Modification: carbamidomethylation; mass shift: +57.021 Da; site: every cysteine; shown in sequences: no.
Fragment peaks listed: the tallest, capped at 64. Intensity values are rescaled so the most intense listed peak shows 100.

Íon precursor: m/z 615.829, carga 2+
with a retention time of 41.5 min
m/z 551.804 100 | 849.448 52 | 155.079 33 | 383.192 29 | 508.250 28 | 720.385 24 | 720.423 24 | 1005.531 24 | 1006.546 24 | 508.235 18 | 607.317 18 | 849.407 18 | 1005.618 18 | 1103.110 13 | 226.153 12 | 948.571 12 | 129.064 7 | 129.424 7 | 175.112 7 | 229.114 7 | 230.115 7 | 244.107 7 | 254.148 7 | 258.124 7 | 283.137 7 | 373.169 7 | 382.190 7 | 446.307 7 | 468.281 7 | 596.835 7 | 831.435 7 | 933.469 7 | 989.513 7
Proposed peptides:
* GAPGVELVGFER, 0.99
Elemental formula: C55H87N15O17; Explained intensity: 66%; Bonds covered: 8 of 11; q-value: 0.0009; Measured neutral mass: 1229.643 Da
Marked peaks:
  175.11 y1
  508.25 y4
  607.32 y5
  720.39 y6
  849.45 y7
  1005.53 y9
  551.80 y10(2+)
  129.06 b2
  283.14 b4
  831.44 y7-18
  155.08 int PG
  229.11 int VE
  254.15 int PGV
  383.19 int PGVE
  1006.55 y9 iso1

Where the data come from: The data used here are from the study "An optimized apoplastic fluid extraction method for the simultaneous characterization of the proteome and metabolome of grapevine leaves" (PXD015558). The sample was sourced from Vitis vinifera. Recorded for this sample: material: leaf apoplastic fluid; extract: apoplastic proteins, methanol/ammonium acetate precipitated, in-gel trypsin digest. The sample was digested using trypsin. Note that the instrument was TripleTOF 6600.